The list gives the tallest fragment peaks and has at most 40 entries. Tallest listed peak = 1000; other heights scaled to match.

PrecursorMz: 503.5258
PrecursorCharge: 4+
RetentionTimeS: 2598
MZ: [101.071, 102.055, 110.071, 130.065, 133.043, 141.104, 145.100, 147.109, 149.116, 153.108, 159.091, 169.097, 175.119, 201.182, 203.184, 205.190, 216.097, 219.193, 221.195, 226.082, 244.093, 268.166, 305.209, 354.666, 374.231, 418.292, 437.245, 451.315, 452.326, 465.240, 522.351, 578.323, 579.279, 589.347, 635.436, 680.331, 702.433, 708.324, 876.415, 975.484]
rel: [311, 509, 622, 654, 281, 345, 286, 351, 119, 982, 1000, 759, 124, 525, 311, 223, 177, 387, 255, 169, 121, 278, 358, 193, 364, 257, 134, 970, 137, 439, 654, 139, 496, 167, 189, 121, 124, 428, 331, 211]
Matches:
- [+304.2054]-C[+57.0215]NEPAVWSQLAK[+304.2054], 99%
Mods: an iTRAQ 8-plex tag on the N-terminus, carbamidomethylation on C1 and an iTRAQ 8-plex tag on K12
Elemental formula: C75[13C]14H143N23[15N]2O25S
Calculated monoisotopic mass: 2010.0818 Da
Error: -3.8 ppm
Explained intensity: 46%
Bonds covered: 8 of 11
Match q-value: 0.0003
Observed mass: 2010.074 Da
Peak identities: immonium Q 101.07; immonium E 102.06; immonium C(cam) 133.04; immonium W 159.09; int. PAV 268.17; cleaved tag 305.21; a1 437.25; y1 451.32; b1 465.24; y2 522.35; b2 579.28; y3 635.44; a3 680.33; b3 708.32; b5 876.42; b6 975.48

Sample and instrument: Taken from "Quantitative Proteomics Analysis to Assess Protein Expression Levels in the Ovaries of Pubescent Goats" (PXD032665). Sample source (organism): Capra hircus. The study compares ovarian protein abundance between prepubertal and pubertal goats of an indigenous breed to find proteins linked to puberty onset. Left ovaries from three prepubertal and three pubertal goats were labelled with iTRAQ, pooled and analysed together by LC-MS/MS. Experimental condition: strain: Anhui white goat; material: ovary; itraq mix: prepubertal and pubertal ovaries. Protein cleavage by trypsin. Instrument: Q Exactive HF.